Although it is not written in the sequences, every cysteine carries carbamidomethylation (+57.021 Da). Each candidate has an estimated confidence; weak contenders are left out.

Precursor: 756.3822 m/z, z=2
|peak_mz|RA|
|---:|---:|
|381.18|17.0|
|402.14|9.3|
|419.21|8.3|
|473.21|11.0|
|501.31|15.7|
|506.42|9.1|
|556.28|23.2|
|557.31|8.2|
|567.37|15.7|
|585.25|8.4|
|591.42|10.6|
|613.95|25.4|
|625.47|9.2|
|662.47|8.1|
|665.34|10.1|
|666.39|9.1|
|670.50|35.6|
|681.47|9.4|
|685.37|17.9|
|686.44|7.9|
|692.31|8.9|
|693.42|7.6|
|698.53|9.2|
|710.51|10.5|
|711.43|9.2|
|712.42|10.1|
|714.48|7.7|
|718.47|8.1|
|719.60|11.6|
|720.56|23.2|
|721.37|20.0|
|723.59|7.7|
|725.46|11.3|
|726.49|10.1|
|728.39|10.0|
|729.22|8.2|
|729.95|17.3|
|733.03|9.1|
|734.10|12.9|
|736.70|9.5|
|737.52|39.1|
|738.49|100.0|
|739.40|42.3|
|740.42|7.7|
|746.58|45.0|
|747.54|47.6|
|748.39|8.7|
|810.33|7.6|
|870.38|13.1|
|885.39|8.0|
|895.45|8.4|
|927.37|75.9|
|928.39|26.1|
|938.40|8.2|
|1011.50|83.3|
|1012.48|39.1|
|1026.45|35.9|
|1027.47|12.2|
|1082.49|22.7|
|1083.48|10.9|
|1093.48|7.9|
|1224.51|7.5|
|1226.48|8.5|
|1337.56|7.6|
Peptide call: ATLGE(me)VGNAEHMLR
ID confidence: highly likely
Formula: C63H106N20O21S; Calculated monoisotopic mass: 1510.7562 Da; Precursor error: -4.2 ppm; Share of listed intensity explained: 36%; Measured neutral mass: 1510.750 Da; Order not shown by the fragments: A1-T2, G4-E5, N8-A9
Fragment ions: y3+ = 419.21, y4+ = 556.28, y5+ = 685.37, y7+ = 870.38, y8+ = 927.37, y9+ = 1026.45, y11+ = 1226.48, y11++ = 613.95, y12++ = 670.50, b6+ = 585.25, b11+ = 1093.48, b12+ = 1224.51, b13+ = 1337.56, y3-NH3+ = 402.14, b6-H2O+ = 567.37, b9-NH3+ = 810.33, b10-H2O+ = 938.40, a8+ = 728.39, prec-H2O++ = 747.54, y5+ M+1 = 686.44, y8+ M+1 = 928.39, y9+ M+1 = 1027.47

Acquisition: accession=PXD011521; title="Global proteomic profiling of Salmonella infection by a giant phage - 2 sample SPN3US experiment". The peptides come from proteins digested with trypsin. MS instrument: LTQ Orbitrap Velos. Fragment tolerance: 0.5 m/z.